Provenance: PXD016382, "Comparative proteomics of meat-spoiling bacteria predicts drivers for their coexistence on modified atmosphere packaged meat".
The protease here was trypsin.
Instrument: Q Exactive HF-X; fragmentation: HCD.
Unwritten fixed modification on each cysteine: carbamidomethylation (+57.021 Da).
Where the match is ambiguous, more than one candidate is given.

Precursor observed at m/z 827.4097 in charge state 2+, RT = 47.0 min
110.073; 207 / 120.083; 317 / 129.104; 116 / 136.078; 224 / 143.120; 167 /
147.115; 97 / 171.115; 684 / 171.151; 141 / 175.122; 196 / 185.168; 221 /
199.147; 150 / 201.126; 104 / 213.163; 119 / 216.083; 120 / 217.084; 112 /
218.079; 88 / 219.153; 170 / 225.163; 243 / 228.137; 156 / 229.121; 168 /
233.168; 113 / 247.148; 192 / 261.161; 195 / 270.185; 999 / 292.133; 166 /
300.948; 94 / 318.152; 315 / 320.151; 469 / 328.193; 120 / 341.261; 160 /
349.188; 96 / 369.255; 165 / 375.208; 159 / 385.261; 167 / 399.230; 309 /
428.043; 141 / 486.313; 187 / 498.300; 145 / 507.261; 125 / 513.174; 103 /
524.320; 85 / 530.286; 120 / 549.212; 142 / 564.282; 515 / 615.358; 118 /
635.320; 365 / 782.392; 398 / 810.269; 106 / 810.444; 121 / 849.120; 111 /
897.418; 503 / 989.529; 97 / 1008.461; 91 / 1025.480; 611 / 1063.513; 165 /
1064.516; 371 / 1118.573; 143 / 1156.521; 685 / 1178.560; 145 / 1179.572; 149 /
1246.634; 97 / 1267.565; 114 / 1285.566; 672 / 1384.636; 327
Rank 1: VAVVEMQDFAGGTSSR (99%)
Modified residues: none
Monoisotopic mass: 1652.7828 Da
Share of listed intensity explained: 58%
Bond coverage: 12 of 15
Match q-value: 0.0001
Precursor neutral mass: 1652.805 Da
Order not fixed by the main ion series: V1-A2, G12-T13
Fragment annotation: F immonium (120.083), a2 (143.120), b2 (171.115), internal-VV-CO (171.151), y1 (175.122), internal-VV (199.147), internal-VE-CO (201.126), internal-VE (229.121), b3 (270.185), internal-VVE (328.193), a4 (341.261), y3 (349.188), b4 (369.255), internal-AVVE (399.230), b5 (498.300), y5 (507.261), y6 (564.282), y7 (635.320), y8 (782.392), y9 (897.418), y10-NH3 (1008.461), y10 (1025.480), y11 (1156.521), y12-H2O (1267.565), y12 (1285.566), y13 (1384.636)